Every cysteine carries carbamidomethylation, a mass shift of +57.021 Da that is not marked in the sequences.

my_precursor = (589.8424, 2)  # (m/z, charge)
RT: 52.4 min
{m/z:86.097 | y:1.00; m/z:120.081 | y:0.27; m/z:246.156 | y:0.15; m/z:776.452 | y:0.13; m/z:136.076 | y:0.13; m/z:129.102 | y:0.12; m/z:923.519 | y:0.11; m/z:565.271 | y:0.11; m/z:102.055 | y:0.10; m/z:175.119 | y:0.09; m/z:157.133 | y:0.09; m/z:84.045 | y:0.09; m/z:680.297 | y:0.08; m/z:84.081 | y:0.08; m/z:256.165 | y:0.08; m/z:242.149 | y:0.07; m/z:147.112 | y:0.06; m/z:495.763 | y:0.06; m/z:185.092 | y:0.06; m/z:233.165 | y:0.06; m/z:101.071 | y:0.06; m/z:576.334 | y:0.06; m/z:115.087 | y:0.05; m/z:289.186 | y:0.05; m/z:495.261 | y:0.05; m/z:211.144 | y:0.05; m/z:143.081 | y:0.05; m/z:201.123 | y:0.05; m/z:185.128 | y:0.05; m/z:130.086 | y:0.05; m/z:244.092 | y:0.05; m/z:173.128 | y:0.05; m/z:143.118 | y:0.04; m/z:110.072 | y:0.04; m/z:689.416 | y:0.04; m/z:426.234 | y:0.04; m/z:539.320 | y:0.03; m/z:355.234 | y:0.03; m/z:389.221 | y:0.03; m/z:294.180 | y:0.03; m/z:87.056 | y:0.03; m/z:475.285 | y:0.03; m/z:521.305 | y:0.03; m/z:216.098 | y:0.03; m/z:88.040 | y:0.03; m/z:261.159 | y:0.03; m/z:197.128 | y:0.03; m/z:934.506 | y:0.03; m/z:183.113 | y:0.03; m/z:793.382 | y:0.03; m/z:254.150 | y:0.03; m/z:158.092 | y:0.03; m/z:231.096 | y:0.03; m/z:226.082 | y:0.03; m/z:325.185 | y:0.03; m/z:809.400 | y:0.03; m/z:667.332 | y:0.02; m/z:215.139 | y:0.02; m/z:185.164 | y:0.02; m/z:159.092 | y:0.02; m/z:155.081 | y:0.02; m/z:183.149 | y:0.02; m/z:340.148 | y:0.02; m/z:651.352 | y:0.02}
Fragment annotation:
147.112: y1
289.186: y3
475.285: y5
576.334: y6
689.416: y7
776.452: y8
923.519: y9
143.081: b2
256.165: b3
129.102: y1-H2O
130.086: y1-NH3
201.123: y2-NH3
115.087: a2
157.133: AI-CO internal
185.128: AI internal
197.128: LT-H2O internal
215.139: LT internal
233.165: IF-CO internal
242.149: VAA internal
261.159: IF internal
84.081: imm. K-NH3
86.097: imm. L/I
120.081: imm. F
Assignment: AAIFSLTSVAAK
Estimated confidence: 0.99
Modifications: none
Elemental formula: C54H91N13O16
Theoretical neutral mass: 1177.6707 Da
Mass error: -0.4 ppm
Cleavages seen: 8 of 11
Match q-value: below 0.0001
Protein match: Uncharacterized protein (PTTT1_LOCUS44471, A0A8J9XBA4)
Location: 190-201
Organism: Phaeodactylum tricornutum
Residues the ladder does not order: S8-V9

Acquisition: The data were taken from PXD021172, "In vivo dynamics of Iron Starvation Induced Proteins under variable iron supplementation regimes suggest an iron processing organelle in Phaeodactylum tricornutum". Sample organism: Phaeodactylum tricornutum. Sample conditions: material: cells. Digestion protease: trypsin. Mass spectrometer: Q Exactive Plus.